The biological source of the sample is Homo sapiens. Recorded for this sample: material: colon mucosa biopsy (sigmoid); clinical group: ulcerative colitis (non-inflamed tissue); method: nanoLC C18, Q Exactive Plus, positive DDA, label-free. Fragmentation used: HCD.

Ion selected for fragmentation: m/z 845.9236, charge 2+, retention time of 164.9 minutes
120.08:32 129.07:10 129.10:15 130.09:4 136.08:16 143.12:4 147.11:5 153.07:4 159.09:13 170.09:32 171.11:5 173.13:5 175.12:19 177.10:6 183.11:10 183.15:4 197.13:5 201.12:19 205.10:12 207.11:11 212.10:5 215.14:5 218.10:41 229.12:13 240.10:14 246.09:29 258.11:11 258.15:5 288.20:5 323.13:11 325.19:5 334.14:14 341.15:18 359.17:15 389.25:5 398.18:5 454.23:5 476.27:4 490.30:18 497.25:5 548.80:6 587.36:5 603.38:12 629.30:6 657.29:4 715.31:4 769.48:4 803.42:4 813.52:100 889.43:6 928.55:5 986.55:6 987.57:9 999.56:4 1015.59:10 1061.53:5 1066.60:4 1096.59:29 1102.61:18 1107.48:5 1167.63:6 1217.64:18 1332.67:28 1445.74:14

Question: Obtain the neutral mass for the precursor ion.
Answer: 1689.833 Da, the result of (m/z minus 1.00728) times 2.

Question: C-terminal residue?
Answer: It is arginine (R).

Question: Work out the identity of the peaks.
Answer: 813.52 -> y7; 218.10 -> a2; 246.09 -> b2; 1332.67 -> y12; 201.12 -> internal LD-CO; 175.12 -> y1; 1102.61 -> y10; 490.30 -> y4; 1217.64 -> y11; 359.17 -> b3; 1445.74 -> y13; 229.12 -> internal LD; 603.38 -> y5; 197.13 -> internal LT-H2O; 389.25 -> y3; 215.14 -> internal LT; 288.20 -> y2; 928.55 -> y8

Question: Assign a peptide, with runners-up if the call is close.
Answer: NMLDDSSDPILTTIR
Match probability: 99%
Next best: none in contention

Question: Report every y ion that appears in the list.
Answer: y1, y2, y3, y4, y5, y7, y8, y10, y11, y12 and y13.

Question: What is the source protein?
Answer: Glycogen [starch] synthase, muscle (GYS1, P13807), residues 447 to 461.

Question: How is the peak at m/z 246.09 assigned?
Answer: The peak at m/z 246.09 is the ion b2, which here means the first 2 residues (NM), charge 1+.